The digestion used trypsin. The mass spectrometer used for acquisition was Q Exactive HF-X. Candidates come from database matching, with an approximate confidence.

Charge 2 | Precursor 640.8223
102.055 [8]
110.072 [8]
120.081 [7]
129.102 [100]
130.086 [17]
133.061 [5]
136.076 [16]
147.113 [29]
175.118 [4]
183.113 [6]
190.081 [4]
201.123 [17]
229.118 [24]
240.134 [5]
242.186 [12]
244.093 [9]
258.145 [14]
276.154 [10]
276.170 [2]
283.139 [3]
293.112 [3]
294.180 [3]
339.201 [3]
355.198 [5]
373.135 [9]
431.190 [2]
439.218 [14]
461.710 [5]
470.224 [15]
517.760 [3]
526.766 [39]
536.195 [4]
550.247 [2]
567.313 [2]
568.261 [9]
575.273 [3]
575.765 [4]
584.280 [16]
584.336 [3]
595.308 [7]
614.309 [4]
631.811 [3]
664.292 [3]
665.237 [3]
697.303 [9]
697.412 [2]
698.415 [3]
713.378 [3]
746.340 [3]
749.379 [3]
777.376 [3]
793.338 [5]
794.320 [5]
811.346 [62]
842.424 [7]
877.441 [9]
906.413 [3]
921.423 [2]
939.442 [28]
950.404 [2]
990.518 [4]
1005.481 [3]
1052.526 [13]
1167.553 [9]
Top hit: LDLKNEEYEK 99%
Modifications: none; Calculated mass: 1279.6296 Da; Matched intensity: 84%; Bonds covered: 9 of 9; Observed mass: 1279.630 Da; Order not shown by the fragments: none
Peak identities: imm E = 102.055 | y1-H2O = 129.102 | y1-NH3 = 130.086 | imm Y = 136.076 | y1 = 147.113 | a2 = 201.123 | b2 = 229.118 | int. LK = 242.186 | int. NE = 244.093 | y2-H2O = 258.145 | y2 = 276.154 | int. EY = 293.112 | int. NEE = 373.135 | y3 = 439.218 | y7-NH3²⁺ = 461.710 | y7²⁺ = 470.224 | y8-H2O²⁺ = 517.760 | y8²⁺ = 526.766 | int. NEEY = 536.195 | y4-H2O = 550.247 | b5-NH3 = 567.313 | y4 = 568.261 | y9-H2O²⁺ = 575.273 | y9-NH3²⁺ = 575.765 | y9²⁺ = 584.280 | b5 = 584.336 | parent-H2O²⁺ = 631.811 | y5 = 697.303 | b6 = 713.378 | y6-H2O = 793.338 | y6-NH3 = 794.320 | y6 = 811.346 | b7 = 842.424 | y7-H2O = 921.423 | y7 = 939.442 | b8 = 1005.481 | y8 = 1052.526 | y9 = 1167.553